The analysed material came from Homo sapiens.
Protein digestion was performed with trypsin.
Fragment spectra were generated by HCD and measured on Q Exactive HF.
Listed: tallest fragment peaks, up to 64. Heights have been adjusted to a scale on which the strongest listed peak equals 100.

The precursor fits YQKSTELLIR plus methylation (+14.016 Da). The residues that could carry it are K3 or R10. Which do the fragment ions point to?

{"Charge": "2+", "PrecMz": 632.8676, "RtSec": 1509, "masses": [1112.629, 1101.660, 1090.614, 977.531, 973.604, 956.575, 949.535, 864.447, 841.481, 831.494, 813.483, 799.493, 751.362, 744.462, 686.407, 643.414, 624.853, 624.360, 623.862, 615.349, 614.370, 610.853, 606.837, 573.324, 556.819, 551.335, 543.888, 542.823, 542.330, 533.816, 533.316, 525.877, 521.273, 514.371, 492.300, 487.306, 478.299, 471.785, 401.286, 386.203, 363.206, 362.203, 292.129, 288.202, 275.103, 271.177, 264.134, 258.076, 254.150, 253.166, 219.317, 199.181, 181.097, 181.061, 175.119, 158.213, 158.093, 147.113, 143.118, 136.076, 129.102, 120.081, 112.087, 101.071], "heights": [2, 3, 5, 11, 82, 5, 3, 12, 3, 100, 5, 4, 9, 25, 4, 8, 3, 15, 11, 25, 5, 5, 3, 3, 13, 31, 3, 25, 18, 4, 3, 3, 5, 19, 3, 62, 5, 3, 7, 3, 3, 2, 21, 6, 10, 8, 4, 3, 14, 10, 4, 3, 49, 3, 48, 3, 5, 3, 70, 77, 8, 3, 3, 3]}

The peptide is YQK[Methyl]STELLIR, with the modification on K3. The assignment to K3 agrees with y1 at 175.119, y6 at 744.462 and y7 at 831.494, while the assignment to R10 does not.

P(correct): 0.90
Assignments:
ion	m/z
Imm-Q	101.071
Imm-R-NH3	112.087
Imm-Y	136.076
y1-NH3	158.093
y1	175.119
a2	264.134
y2-NH3	271.177
b2-NH3	275.103
y2	288.202
b2	292.129
y3	401.286
y8-H2O(2+)	478.299
y8(2+)	487.306
y4	514.371
b4	521.273
y9-H2O(2+)	542.330
y9-NH3(2+)	542.823
y9(2+)	551.335
precursor-H2O(2+)	623.862
precursor-H2O(2+) isotope	624.360
y5	643.414
y6	744.462
b6	751.362
y7-H2O	813.483
y7	831.494
b7	864.447
a8	949.535
y8-NH3	956.575
y8	973.604
b8	977.531
b9	1090.614
y9	1101.660